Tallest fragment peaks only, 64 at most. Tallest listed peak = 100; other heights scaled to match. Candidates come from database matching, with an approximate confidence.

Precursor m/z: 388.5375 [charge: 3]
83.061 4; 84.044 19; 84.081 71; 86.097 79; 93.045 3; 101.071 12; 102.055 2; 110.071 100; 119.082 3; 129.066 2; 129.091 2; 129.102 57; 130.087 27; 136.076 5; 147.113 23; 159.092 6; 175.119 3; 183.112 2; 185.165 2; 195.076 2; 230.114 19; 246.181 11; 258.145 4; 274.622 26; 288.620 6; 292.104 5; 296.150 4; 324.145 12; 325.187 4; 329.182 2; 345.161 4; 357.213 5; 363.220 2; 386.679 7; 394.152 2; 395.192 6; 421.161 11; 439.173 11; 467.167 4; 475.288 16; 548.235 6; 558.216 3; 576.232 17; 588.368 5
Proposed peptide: HWDHLTQVK
Est. probability: 99%
Formula: C53H78N16O14
Calculated mass: 1162.5883 Da
Precursor error: +2.0 ppm
Matched intensity: 87%
Bond coverage: 6 of 8
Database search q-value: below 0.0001
Fragment ions:
83.061 4 [unknown]; 84.044 19 [immonium Q-17]; 84.081 71 [immonium K-17]; 86.097 79 [immonium L/I]; 93.045 3 [unknown]; 101.071 12 [immonium Q]; 102.055 2 [unknown]; 110.071 100 [immonium H]; 119.082 3 [unknown]; 129.066 2 [unknown]; 129.091 2 [unknown]; 129.102 57 [y1-18]; 130.087 27 [y1-17]; 136.076 5 [unknown]; 147.113 23 [y1]; 159.092 6 [immonium W]; 175.119 3 [unknown]; 183.112 2 [unknown]; 185.165 2 [unknown]; 195.076 2 [unknown]; 230.114 19 [internal TQ]; 246.181 11 [y2]; 258.145 4 [unknown]; 274.622 26 [unknown]; 288.620 6 [b4^2+]; 292.104 5 [unknown]; 296.150 4 [a2]; 324.145 12 [b2]; 325.187 4 [unknown]; 329.182 2 [internal TQV]; 345.161 4 [b5^2+]; 357.213 5 [y3-17]; 363.220 2 [y6^2+]; 386.679 7 [b6-18^2+]; 394.152 2 [unknown]; 395.192 6 [unknown]; 421.161 11 [b3-18]; 439.173 11 [b3]; 467.167 4 [unknown]; 475.288 16 [y4]; 548.235 6 [a4]; 558.216 3 [b4-18]; 576.232 17 [b4]; 588.368 5 [y5]

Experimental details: The protein sample was treated with trypsin for digestion. The measurements were made on Q Exactive.